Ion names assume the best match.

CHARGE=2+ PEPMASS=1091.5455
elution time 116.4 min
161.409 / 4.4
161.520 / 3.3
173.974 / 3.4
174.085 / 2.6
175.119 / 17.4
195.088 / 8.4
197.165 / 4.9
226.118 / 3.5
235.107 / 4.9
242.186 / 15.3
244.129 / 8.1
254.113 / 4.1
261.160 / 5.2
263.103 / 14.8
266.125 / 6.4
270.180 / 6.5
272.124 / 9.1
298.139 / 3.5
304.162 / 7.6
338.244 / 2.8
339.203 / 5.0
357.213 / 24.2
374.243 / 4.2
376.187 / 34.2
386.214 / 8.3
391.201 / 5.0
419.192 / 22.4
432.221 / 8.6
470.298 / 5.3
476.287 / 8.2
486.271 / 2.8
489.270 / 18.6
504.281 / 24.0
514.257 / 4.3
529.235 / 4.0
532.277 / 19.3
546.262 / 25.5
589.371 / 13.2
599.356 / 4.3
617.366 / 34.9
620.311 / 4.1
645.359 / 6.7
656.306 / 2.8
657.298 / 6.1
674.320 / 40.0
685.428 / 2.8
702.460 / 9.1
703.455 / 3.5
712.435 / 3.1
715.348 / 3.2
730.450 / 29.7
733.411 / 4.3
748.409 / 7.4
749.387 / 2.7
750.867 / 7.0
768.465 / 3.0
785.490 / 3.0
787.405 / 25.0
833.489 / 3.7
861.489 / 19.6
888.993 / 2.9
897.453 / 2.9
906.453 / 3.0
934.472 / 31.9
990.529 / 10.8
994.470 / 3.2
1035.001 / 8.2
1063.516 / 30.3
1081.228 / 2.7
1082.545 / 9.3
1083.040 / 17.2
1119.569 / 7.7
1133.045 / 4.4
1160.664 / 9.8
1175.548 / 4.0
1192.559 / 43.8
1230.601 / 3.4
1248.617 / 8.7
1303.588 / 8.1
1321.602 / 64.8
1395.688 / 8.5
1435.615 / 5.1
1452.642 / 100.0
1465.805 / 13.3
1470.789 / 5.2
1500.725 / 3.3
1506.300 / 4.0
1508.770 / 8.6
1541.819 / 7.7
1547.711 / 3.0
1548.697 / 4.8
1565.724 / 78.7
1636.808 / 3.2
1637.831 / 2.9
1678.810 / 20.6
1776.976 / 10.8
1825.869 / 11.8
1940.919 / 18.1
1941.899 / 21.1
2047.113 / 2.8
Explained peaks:
175.119 y1 +R
304.162 y2 +E
432.221 y3 +Q
546.262 y4 +N
674.320 y5 +Q
787.405 y6 +I
934.472 y7 +F
1063.516 y8 +E
1192.559 y9 +E
1321.602 y10 +E
1452.642 y11 +M
1565.724 y12 +L
1678.810 y13 +L
1825.869 y14 +F
1940.919 y15 +D
1035.001 y16^2 +K
242.186 b2 +IK
357.213 b3 +D
504.281 b4 +F
617.366 b5 +L
730.450 b6 +L
861.489 b7 +M
990.529 b8 +E
1119.569 b9 +E
1248.617 b10 +E
1395.688 b11 +F
1508.770 b12 +I
529.235 y4-17
656.306 y5-18
657.298 y5-17
1303.588 y10-18
1435.615 y11-17
1547.711 y12-18
1548.697 y12-17
339.203 b3-18
486.271 b4-18
599.356 b5-18
712.435 b6-18
1230.601 b10-18
476.287 a4
589.371 a5
833.489 a7
1082.545 p-18^2
1083.040 p-17^2
235.107 int. DF-28
244.129 int. KD
261.160 int. FL
263.103 int. DF
374.243 int. FLL
376.187 int. DFL
391.201 int. KDF
489.270 int. DFLL
Top candidate: IKDFLLMEEEFIQNQER (0.99)
Mods: none
Calculated mass: 2181.0776 Da
Share of listed intensity explained: 76%
Backbone bonds with an ion: 16 of 16
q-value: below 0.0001
Source protein: 26S proteasome regulatory subunit 4 (NEMVEDRAFT_v1g176351, A7T284)
Residues: 69-85

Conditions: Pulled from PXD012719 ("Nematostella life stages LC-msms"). Sample species: Nematostella vectensis. Proteins were cut into peptides with trypsin. Fragment spectra were generated by HCD and measured on Q Exactive.